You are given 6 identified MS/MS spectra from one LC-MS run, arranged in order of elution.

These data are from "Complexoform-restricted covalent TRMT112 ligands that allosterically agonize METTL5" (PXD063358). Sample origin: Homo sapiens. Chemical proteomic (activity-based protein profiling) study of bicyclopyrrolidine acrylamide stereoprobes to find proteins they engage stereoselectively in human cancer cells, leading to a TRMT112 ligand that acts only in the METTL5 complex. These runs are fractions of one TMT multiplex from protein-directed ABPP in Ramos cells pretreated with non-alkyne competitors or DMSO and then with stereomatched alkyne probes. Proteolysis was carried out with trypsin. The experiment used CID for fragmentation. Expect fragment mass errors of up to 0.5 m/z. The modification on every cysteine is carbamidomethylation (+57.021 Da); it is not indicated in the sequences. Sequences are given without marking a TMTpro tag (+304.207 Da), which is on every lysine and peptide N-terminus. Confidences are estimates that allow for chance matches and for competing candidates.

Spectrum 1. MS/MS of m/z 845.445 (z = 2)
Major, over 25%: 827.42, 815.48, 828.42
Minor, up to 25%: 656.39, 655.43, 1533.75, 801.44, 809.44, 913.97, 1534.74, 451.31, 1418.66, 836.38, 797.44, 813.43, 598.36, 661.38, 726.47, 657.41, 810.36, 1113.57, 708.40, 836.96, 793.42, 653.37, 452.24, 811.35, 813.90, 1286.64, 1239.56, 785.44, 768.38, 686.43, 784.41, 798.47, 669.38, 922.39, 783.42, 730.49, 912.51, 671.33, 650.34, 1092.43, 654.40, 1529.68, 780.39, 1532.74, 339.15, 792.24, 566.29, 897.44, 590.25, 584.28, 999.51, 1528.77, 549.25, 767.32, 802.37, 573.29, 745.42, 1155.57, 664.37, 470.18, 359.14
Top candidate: VMEEESTEK
Match confidence: 90%
Calculated mass: 1688.8788 Da
Fragment annotation:
451.31,y1
836.38,parent-H2O²⁺
793.42,b4
1286.64,y8
1239.56,b8
768.38,y4
922.39,b5
1092.43,b7-H2O
897.44,y5
1155.57,y7

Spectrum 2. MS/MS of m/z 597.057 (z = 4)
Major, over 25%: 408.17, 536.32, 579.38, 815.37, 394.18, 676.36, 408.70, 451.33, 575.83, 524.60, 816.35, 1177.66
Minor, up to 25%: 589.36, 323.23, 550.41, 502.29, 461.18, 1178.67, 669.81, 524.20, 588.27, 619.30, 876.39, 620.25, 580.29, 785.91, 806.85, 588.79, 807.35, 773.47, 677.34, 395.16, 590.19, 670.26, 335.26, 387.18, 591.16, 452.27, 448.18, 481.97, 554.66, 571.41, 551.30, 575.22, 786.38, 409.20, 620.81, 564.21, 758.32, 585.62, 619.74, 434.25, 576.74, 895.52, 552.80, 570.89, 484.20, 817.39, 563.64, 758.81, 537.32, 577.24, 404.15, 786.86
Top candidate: GEGAGPPPPLPPAQPGAEGGGDR
Match confidence: 90%
Calculated mass: 2384.2045 Da
Fragment annotation:
408.17,y9²⁺
815.37,y9
676.36,b5
816.35,y9 13C
1177.66,b10
461.18,y5
1178.67,b10 13C
619.30,b4
785.91,b14²⁺
806.85,y17²⁺
773.47,b6
677.34,b5 13C
387.18,y4-NH3 or b6²⁺
758.32,y16²⁺
404.15,y4

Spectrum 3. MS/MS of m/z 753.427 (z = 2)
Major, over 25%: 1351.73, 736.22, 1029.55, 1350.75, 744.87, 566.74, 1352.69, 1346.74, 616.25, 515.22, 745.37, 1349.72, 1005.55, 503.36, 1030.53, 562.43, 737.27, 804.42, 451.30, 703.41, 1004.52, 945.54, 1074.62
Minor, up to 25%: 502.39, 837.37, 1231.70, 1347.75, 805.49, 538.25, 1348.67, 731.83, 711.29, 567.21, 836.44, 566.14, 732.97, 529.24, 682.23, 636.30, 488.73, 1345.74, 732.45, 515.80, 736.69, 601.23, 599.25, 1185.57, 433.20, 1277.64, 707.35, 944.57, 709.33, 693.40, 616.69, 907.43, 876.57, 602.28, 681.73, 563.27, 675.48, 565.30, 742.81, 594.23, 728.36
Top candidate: QELEAELTLR
Match confidence: 90%
Calculated mass: 1504.8422 Da
Fragment annotation:
744.87,parent-H2O²⁺
745.37,parent-NH3²⁺
562.43,b2
804.42,b4
1004.52,b6
502.39,y4
433.20,b1
944.57,y8
563.27,b2 13C
675.48,b3

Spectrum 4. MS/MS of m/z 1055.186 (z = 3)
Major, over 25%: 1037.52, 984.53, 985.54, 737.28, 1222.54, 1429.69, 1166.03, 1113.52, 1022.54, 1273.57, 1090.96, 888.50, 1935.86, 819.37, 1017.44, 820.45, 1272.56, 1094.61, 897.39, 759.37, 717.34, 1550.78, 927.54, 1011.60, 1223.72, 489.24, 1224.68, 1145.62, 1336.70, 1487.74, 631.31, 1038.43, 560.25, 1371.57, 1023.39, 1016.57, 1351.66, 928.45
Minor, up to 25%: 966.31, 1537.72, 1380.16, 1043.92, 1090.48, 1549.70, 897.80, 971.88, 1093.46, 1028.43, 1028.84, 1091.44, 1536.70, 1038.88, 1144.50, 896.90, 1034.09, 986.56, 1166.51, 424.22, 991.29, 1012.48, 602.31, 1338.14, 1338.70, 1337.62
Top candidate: SIQM[+15.9949]NQAENSLQEEQEGPLDLTVNR
Match confidence: 90%
Calculated mass: 3162.5424 Da
Fragment annotation:
984.53,y9
1222.54,b8
1113.52,y10
1022.54,b6
1090.96,b16²⁺
888.50,b13-H2O²⁺
1272.56,b20-H2O²⁺
897.39,b13²⁺
717.34,y6
927.54,y8
1223.72,b8 13C
489.24,y4
1336.70,b9
1023.39,b6 13C
1537.72,b11 13C
1380.16,b22-H2O²⁺ or b22-NH3²⁺
971.88,y17²⁺
1093.46,b7
1536.70,b11
602.31,y5
1338.14,b21²⁺
1337.62,b9 13C

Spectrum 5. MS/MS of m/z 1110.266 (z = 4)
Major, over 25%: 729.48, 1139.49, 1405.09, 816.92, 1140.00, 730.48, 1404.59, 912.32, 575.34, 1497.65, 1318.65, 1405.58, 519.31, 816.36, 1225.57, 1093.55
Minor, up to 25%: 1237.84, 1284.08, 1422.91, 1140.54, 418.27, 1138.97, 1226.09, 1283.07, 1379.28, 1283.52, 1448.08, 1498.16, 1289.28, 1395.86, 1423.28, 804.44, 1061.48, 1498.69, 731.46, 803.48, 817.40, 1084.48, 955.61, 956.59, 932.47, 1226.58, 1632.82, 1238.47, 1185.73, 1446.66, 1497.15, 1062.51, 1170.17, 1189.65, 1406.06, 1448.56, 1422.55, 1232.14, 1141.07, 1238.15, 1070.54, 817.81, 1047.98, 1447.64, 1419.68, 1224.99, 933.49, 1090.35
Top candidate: LTPLPEDNSM[+15.9949]NVDQDGDPSDRM[+15.9949]EVQEQEEDISSLIR
Match confidence: 90%
Calculated mass: 4437.0396 Da
Fragment annotation:
729.48,b4
1139.49,y19²⁺
730.48,b4 13C
1404.59,y24²⁺
575.34,y5
1318.65,y11
519.31,b2
418.27,b1
1283.07,y22²⁺
1061.48,y9
803.48,y7
955.61,b6
932.47,y8
1446.66,y12
1497.15,b24²⁺
1062.51,y9 13C
1189.65,y10
1070.54,b7
1447.64,y12 13C
1224.99,y21²⁺
933.49,y8 13C
1090.35,y18²⁺

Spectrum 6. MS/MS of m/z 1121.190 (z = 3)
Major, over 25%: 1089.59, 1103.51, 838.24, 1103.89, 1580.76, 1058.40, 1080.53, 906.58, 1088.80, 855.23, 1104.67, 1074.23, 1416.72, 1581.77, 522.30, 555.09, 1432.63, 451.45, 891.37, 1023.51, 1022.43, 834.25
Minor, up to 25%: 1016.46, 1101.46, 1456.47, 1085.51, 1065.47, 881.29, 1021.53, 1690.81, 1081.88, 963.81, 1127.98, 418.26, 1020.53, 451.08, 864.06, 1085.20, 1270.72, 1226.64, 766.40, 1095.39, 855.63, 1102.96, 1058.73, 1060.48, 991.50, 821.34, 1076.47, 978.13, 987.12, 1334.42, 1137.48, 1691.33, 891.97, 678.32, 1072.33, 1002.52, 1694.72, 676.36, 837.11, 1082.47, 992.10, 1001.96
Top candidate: IFLDLDTDDDLNSDDYEYEDEAK
Match confidence: 90%
Calculated mass: 3360.5542 Da
Fragment annotation:
1580.76,y10 or b11
1058.40,y6
906.58,b5
522.30,y2
451.45,y1
891.37,y12²⁺ or b13²⁺
834.25,y11²⁺
1456.47,b22²⁺
1021.53,b6
418.26,b1
766.40,y4
678.32,b3
1694.72,b12